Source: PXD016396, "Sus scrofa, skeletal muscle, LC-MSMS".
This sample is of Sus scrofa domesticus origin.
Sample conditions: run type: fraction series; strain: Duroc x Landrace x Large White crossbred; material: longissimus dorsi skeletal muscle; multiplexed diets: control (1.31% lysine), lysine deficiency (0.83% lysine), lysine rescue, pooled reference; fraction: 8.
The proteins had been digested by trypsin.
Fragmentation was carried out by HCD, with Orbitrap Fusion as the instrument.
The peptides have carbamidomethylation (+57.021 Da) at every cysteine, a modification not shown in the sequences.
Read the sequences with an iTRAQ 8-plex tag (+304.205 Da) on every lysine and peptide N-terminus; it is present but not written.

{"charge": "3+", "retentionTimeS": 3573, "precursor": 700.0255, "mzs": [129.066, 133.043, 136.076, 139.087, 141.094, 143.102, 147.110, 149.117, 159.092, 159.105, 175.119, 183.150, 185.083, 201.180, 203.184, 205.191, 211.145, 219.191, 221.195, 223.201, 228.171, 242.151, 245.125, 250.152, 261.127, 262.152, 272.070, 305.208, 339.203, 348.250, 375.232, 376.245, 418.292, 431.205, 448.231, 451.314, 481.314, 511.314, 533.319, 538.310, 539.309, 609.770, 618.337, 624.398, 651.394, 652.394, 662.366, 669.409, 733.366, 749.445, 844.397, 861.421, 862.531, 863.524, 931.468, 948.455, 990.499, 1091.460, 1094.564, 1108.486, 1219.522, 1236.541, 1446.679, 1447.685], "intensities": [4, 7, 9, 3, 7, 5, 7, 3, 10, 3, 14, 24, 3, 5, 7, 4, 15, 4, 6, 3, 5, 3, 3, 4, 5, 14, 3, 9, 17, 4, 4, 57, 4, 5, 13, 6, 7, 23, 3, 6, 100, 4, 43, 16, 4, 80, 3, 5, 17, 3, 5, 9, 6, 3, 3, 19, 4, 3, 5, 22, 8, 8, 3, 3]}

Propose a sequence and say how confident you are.
* AYIPLQCSQDGLWSR: very strong, 99%

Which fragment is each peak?
133.043: imm(C(cam)); 136.076: imm(Y); 159.092: imm(W); 175.119: y1; 183.150: internal IP-CO; 211.145: internal IP; 242.151: internal LQ; 245.125: y2-NH3; 262.152: y2; 339.203: internal PLQ; 348.250: a1; 376.245: b1; 431.205: y3-NH3; 448.231: y3; 511.314: a2; 539.309: b2; 609.770: y10-H2O++; 618.337: y5; 624.398: a3; 652.394: b3; 733.366: y6; 749.445: b4; 844.397: y7-NH3; 861.421: y7; 862.531: b5; 948.455: y8; 1091.460: y9-NH3; 1108.486: y9; 1219.522: y10-NH3; 1236.541: y10; 1446.679: y12; 1447.685: y12 isotope

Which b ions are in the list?
b1, b2, b3, b4 and b5.